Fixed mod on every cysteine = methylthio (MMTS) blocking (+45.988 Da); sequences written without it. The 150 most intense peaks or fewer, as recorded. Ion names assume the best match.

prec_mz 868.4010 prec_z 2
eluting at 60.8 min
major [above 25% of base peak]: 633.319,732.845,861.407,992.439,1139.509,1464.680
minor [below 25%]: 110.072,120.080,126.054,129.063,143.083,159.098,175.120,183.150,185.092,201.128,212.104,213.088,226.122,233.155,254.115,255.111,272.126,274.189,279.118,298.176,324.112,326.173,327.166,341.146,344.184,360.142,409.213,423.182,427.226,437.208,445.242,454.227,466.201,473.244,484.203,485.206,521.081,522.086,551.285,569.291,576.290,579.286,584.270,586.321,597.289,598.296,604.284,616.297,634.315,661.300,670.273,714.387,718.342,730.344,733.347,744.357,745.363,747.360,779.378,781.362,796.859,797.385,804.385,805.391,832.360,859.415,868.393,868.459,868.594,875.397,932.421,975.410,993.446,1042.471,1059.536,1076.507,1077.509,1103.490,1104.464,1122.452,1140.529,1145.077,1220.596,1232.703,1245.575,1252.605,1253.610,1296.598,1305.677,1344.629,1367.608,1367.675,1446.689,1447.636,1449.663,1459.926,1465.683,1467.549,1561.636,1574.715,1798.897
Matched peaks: 175.120 -> y1 +R; 274.189 -> y2 +V; 423.182 -> y3 +C; 633.319 -> y5 +PL; 747.360 -> y6 +N; 804.385 -> y7 +G; 861.407 -> y8 +G; 992.439 -> y9 +M; 1139.509 -> y10 +F; 1252.605 -> y11 +I; 1367.608 -> y12 +D; 1464.680 -> y13 +P; 732.845 -> y13^2+; 796.859 -> y14^2+ +Q; 272.126 -> b2 +[Acetyl]-TQ; 484.203 -> b4 +PD; 597.289 -> b5 +I; 744.357 -> b6 +F; 875.397 -> b7 +M; 932.421 -> b8 +G; 1103.490 -> b10 +GN; 616.297 -> y5-NH3; 730.344 -> y6-NH3; 975.410 -> y9-NH3; 1446.689 -> y13-H2O; 1447.636 -> y13-NH3; 1574.715 -> y14-H2O; 254.115 -> b2-H2O; 466.201 -> b4-H2O; 579.286 -> b5-H2O; 1296.598 -> b12-NH3; 569.291 -> a5; 859.415 -> prec-H2O^2+; 868.393 -> prec^2+; 185.092 -> internal PD-CO; 212.104 -> internal NP; 213.088 -> internal PD; 226.122 -> internal QP; 279.118 -> internal FM; 326.173 -> internal PDI; 341.146 -> internal QPD; 360.142 -> internal PLC; 454.227 -> internal QPDI; 473.244 -> internal PDIF; 604.284 -> internal PDIFM; 661.300 -> internal PDIFMG; 120.080 -> Imm-F; 485.206 -> b4 isotope; 598.296 -> b5 isotope; 634.315 -> y5 isotope; 733.347 -> y13^2+ isotope; 745.363 -> b6 isotope; 805.391 -> y7 isotope; 993.446 -> y9 isotope; 1140.529 -> y10 isotope; 1253.610 -> y11 isotope; 1465.683 -> y13 isotope
Assignment: [Acetyl]-TQPDIFMGGNPLCVR
Certainty: very strong, 99%
Formula: C74H118N20O22S3 | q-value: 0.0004 | Protein match: Leucine-rich repeat protein (LRRP) (Tb06.28F21.280, Q581E9) | Protein positions: 2-16 | Order not fixed by the main ion series: P11-L12

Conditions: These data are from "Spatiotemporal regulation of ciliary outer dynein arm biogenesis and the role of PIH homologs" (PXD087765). The sample was taken from Trypanosoma brucei. Conditions of this sample: genotype: PIH1D1 RNAi knockdown. The proteins underwent trypsin digestion. Note that the instrument was TripleTOF 5600.